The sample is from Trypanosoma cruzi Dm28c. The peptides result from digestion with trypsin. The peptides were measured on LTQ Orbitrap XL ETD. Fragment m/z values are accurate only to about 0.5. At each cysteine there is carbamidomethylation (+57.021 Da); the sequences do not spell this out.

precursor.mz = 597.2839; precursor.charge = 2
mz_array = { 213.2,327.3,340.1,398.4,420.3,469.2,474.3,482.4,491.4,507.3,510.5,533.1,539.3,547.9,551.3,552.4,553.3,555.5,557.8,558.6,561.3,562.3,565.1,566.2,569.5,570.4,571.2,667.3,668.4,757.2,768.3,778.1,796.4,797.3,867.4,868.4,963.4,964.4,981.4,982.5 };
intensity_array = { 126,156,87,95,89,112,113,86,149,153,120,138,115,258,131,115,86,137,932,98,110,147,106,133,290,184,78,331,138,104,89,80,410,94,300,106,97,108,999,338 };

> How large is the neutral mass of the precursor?
1192.553 Da [(m/z − 1.00728) × 2].

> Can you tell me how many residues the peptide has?
Length: 10 residues.

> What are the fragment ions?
{"420.3": "y3 +WSK", "507.3": "y4 +S", "667.3": "y5 +C", "796.4": "y6 +E", "867.4": "y7 +A", "981.4": "y8 +N", "491.4": "y8^2", "547.9": "y9^2 +L", "213.2": "b2 +VL", "327.3": "b3 +N", "398.4": "b4 +A", "963.4": "y8-H2O", "964.4": "y8-NH3", "668.4": "y5 M+1", "797.3": "y6 M+1", "868.4": "y7 M+1", "982.5": "y8 M+1"}

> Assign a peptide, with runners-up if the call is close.
VLNAECSWSK
Posterior probability: 99%

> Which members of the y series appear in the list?
y3, y4, y5, y6, y7, y8 and y9.

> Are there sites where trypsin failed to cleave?
It has none.

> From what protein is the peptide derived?
Major facilitator superfamily (MFS) profile domain-containing protein (ECC02_000465, A0A7J6YHV1), residues 73 to 82; it is shared, with other genes numbering 2.

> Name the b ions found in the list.
b2, b3 and b4.